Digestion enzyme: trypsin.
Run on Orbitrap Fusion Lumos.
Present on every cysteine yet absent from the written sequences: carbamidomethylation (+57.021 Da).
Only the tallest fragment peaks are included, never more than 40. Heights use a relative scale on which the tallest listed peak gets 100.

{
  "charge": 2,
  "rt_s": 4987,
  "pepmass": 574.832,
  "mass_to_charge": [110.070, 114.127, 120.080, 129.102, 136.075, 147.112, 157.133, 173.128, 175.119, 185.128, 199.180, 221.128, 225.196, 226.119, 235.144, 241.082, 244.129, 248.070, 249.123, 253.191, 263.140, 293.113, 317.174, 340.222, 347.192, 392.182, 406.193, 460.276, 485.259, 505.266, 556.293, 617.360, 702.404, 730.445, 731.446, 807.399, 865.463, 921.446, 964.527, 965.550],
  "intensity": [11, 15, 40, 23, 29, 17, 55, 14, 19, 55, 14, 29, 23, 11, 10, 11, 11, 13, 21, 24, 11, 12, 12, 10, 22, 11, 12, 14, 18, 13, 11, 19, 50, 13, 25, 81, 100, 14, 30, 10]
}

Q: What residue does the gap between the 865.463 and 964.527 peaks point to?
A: Peak-to-peak difference 99.064; matches valine (V), residue mass 99.068.

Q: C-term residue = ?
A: Lysine (K)

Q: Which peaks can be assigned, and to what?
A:
147.11 y_1
347.19 y_3
460.28 y_4
702.40 y_6
865.46 y_7
964.53 y_8
185.13 b_2
129.10 y_1-H2O
157.13 a_2
392.18 internal VYE
406.19 internal YEL
505.27 internal LVYE
136.08 immonium Y

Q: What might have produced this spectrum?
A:
1. ALVYELIAEK: 0.99

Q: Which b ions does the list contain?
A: b2.

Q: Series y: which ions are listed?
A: y1, y3, y4, y6, y7 and y8.